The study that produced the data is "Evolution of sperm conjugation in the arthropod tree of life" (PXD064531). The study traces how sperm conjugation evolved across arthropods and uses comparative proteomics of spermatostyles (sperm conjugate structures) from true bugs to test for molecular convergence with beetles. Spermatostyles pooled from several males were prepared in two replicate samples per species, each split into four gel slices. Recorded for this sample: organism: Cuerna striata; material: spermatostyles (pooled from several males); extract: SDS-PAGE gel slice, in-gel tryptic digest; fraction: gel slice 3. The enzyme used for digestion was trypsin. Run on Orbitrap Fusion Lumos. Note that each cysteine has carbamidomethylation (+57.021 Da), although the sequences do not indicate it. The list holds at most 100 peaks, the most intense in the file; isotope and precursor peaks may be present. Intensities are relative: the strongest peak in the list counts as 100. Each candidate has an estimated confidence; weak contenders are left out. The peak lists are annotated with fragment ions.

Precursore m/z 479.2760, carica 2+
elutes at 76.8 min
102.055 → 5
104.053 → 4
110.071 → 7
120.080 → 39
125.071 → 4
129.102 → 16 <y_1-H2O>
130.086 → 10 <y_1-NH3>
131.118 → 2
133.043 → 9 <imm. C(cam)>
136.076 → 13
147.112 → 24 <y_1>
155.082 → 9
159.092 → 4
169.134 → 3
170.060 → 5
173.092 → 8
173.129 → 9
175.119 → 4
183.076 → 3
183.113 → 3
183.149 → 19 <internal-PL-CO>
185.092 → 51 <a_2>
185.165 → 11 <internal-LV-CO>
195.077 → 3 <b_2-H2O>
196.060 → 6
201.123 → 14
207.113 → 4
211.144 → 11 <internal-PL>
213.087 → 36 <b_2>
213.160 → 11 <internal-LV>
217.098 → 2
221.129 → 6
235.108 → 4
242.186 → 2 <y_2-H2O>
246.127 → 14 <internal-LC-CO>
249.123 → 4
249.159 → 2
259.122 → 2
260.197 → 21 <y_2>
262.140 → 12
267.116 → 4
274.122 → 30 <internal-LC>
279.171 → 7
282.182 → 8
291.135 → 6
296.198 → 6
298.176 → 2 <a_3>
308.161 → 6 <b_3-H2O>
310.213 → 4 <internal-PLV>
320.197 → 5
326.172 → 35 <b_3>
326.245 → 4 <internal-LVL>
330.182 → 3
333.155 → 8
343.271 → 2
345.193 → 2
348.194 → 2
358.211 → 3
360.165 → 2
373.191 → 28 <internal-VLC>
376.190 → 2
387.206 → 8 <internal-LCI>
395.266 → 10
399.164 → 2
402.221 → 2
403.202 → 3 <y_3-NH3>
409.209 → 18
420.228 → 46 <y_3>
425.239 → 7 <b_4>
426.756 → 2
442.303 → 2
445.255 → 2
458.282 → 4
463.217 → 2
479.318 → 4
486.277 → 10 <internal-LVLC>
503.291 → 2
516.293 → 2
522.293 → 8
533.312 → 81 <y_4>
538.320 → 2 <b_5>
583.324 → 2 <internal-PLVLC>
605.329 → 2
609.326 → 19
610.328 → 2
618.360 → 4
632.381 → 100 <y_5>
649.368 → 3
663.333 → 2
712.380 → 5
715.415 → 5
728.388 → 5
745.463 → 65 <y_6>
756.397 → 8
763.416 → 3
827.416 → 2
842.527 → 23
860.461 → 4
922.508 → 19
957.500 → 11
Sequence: DPLVLCIK 99%
Precursor mass error: +1.0 ppm
Share of listed intensity explained: 62%
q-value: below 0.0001
Measured neutral mass: 956.537 Da